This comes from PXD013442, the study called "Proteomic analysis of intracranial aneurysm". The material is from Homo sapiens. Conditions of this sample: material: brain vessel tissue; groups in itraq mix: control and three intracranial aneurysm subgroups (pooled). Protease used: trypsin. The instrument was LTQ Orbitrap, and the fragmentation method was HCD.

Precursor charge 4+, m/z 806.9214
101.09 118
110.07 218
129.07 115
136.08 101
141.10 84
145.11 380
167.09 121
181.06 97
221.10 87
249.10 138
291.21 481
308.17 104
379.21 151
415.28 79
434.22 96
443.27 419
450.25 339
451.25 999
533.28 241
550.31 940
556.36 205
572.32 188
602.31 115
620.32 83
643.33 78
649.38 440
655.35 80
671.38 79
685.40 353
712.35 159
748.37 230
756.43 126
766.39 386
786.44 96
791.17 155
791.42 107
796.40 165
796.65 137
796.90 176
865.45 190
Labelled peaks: 291.21 y1, 451.25 y2, 550.31 y3, 649.38 y4, 786.44 y5, 308.17 b1, 379.21 b2, 450.25 b3, 766.39 b6, 865.45 b7, 434.22 y2-NH3, 533.28 b4-H2O, 620.32 b5-H2O, 748.37 b6-H2O, 572.32 internal PSK[+144.1021]D, 671.38 internal PSK[+144.1021]DV, 110.07 Imm-H, 136.08 Imm-Y, 145.11 tag ion
Interpretation: [+144.1021]-YAATSQVLLPSK[+144.1021]DVM[+15.9949]QGTDEHVVC[+57.0215]K[+144.1021] 90%
Chemical formula: C131[13C]9H230N35[15N]3O44S2
Theoretical neutral mass: 3223.6583 Da
Precursor mass error: -0.5 ppm
Intensity explained: 65%
Cleavages seen: 10 of 24
Organism: Homo sapiens
Observed mass: 3223.656 Da
Residues whose order the peaks leave open: T4-Q6, L8-E20